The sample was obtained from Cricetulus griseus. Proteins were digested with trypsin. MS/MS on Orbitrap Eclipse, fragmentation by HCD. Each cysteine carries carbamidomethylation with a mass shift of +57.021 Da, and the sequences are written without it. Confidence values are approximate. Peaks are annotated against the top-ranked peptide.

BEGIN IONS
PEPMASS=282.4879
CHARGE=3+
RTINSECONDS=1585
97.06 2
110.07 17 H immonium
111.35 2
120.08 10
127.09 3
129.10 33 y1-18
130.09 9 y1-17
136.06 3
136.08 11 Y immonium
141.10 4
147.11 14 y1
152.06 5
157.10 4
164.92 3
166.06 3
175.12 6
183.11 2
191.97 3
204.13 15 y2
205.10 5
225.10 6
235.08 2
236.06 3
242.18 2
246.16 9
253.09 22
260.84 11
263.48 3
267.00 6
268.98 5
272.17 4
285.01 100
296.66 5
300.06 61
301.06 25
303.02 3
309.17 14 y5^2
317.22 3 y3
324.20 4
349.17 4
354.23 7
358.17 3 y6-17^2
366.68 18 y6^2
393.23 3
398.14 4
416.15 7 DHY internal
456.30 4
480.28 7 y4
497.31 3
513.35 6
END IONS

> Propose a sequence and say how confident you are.
IDHYLGK
Probability correct: 0.99

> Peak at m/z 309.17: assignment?
The peak at m/z 309.17 belongs to y5^2, i.e. the last 5 residues (HYLGK), charge 2+.